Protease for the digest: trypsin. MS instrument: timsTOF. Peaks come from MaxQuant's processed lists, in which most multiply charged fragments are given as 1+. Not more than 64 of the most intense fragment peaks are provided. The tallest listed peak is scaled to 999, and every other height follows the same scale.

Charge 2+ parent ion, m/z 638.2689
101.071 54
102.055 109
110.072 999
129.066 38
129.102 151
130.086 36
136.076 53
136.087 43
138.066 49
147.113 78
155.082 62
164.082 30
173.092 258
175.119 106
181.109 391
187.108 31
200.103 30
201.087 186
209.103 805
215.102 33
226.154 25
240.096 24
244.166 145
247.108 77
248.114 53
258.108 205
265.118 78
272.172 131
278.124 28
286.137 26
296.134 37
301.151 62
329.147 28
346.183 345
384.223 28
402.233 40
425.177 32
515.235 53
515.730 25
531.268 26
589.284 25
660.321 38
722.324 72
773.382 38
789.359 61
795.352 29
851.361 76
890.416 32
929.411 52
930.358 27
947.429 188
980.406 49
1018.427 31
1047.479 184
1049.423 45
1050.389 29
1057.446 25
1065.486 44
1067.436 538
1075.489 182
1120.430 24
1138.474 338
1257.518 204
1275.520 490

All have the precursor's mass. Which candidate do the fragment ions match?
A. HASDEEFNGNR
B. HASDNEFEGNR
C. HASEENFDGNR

It is C, HASEENFDGNR. Matched b and y ions per candidate: 8 for A, 8 for B and 11 for C.

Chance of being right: 99%
Ions assigned:
* 102.055 = imm. E
* 110.072 = imm. H
* 175.119 = y1
* 181.109 = a2
* 209.103 = b2
* 278.124 = b3-H2O
* 296.134 = b3
* 346.183 = y3
* 425.177 = b4
* 722.324 = y6
* 851.361 = y7
* 930.358 = b8
* 980.406 = y8
* 1049.423 = y9-H2O
* 1067.436 = y9
* 1138.474 = y10